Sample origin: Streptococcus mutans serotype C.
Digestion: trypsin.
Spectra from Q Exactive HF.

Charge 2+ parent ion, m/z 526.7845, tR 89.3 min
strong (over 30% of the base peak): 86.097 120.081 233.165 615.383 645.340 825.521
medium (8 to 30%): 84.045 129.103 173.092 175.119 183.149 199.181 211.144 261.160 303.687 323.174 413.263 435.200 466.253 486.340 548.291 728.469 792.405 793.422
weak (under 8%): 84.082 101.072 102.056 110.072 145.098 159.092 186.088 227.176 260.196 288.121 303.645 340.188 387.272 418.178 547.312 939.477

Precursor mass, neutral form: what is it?
Applying (m/z − 1.00728) × 2 yields 1051.554 Da.

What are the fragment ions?
- 175.119: y1
- 435.200: y3
- 548.291: y4
- 645.340: y5
- 323.174: y5++
- 792.405: y6
- 939.477: y7
- 261.160: b2
- 418.178: y3-NH3
- 233.165: a2
- 183.149: internal PI-CO
- 211.144: internal PI
- 84.045: imm. E-H2O
- 86.097: imm. L/I
- 102.056: imm. E
- 120.081: imm. F

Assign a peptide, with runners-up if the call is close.
LFFPIMER
Reliability: very high, 99%
Probable second peptide in the scan: IIPLEVVLR [z=2] - b2 227.176, y3 387.272, y4 486.340, y5 615.383, y6 728.469, y7 825.521